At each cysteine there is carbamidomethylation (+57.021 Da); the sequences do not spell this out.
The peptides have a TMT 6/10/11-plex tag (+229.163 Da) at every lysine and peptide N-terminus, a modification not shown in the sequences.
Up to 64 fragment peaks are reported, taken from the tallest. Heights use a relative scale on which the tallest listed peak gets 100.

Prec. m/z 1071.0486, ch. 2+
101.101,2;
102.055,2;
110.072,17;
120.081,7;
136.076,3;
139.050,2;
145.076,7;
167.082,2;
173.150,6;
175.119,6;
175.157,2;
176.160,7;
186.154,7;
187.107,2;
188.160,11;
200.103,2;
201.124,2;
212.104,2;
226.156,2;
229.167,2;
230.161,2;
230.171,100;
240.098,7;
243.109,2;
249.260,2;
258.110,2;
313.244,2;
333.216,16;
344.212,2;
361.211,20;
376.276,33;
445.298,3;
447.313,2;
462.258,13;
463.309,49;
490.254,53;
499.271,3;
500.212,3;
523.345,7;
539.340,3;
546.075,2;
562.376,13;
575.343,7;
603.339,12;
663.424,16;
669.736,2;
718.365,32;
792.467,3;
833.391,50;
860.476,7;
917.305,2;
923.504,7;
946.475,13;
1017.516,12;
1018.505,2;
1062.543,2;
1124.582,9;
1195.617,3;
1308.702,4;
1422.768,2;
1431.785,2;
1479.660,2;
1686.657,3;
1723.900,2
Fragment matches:
m/z 376.276: y1
m/z 463.309: y2
m/z 562.376: y3
m/z 663.424: y4
m/z 792.467: y5
m/z 923.504: y6
m/z 1124.582: y8
m/z 1195.617: y9
m/z 1308.702: y10
m/z 361.211: b1
m/z 490.254: b2
m/z 603.339: b3
m/z 718.365: b4
m/z 833.391: b5
m/z 946.475: b6
m/z 1017.516: b7
m/z 445.298: y2-H2O
m/z 333.216: a1
m/z 462.258: a2
m/z 575.343: a3
m/z 1062.543: p-NH3^2
m/z 187.107: int VS
m/z 201.124: int TV
m/z 102.055: imm. E
m/z 230.171: whole tag
Interpretation: MEIDDLASNMETVSK 99%
Modified residues: only the fixed ones
Theoretical neutral mass: 2140.0798 Da
Precursor mass error: +1.4 ppm
Intensity explained: 76%
Backbone bonds with an ion: 13 of 14
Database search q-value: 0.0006
Measured neutral mass: 2140.083 Da
Order not fixed by the main ion series: S8-N9

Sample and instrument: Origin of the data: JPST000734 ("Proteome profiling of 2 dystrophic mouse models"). The sample was obtained from Mus musculus. Conditions of this sample: strain: C57BL/6 background; material: tibialis anterior muscle; health: mixed: healthy and Duchenne muscular dystrophy models; time: 80 weeks of age; multiplexed genotypes: wild type, mdx, mdx52 (3 mice each); fraction: IEF fraction 32. Digestion of the proteins employed trypsin. Recorded with HCD fragmentation (instrument: Q Exactive).